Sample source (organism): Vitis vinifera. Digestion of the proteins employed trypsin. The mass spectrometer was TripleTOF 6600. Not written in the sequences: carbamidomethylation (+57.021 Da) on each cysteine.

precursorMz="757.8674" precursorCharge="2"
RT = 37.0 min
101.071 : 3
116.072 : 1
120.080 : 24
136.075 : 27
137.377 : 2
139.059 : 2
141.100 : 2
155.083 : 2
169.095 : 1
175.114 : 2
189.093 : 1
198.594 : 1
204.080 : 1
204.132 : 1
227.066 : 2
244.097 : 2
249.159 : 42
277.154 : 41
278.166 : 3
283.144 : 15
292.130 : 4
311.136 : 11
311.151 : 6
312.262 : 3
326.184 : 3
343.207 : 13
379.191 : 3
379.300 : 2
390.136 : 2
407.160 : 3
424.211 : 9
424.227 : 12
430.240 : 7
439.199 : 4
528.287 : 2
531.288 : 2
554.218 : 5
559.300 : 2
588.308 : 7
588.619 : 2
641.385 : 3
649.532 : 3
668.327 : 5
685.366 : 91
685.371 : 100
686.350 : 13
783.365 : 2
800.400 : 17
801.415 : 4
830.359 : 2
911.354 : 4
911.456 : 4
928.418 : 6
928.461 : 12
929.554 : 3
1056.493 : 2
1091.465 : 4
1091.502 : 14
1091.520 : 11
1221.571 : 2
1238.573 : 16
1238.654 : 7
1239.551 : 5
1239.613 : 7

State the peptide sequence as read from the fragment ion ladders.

Charge 2+ and m/z 757.8674 put the neutral mass of the precursor at 1513.720 Da.

We read the y series from the C-terminus, starting from water plus a proton (19.018):
y1 175.114: +156.096 = R
y3 343.207: +168.093 = tentatively A + P, order unknown
y4 430.240: +87.033 = S
y5 531.288: +101.048 = T
y6 588.308: +57.020 = G
y7 685.366: +97.058 = P
y8 800.400: +115.034 = D
y9 928.461: +128.061 = Q
y10 1091.520: +163.059 = Y
y11 1238.573: +147.053 = F
Spacing between the final y ion and MH+: 276.15 = tentatively L/I + Y, order unknown

b series read N-terminus first; origin at a proton (1.007):
b2 277.154: +276.147 = tentatively L/I + Y, order unknown
b3 424.227: +147.073 = F
b ion 830.359: +406.132 = unidentified residues

Combined: [276.147 Da]FYQDPGTS[168.093 Da]R. These steps give only the mass of each gap.

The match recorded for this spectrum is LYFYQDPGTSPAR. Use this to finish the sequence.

- LY: calculated 276.147, observed 276.147
- PA: calculated 168.090, observed 168.093
Its calculated mass is 1513.720 Da, and the precursor gives 1513.720.

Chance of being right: 99%
Assignments: 101.071 imm Q | 120.080 imm F | 136.075 imm Y | 141.100 internal PA-CO | 155.083 internal PG | 169.095 internal PA | 175.114 y1 | 249.159 a2 | 277.154 b2 | 283.144 internal YF-CO | 292.130 internal YQ | 311.136 internal YF | 326.184 y3-NH3 | 343.207 y3 | 407.160 internal YQD | 424.227 b3 | 430.240 y4 | 439.199 internal FYQ | 531.288 y5 | 554.218 internal FYQD | 588.308 y6 | 668.327 y7-NH3 | 685.366 y7 | 783.365 y8-NH3 | 800.400 y8 | 801.415 y8 isotope | 830.359 b6 | 928.461 y9 | 1091.520 y10 | 1221.571 y11-NH3 | 1238.573 y11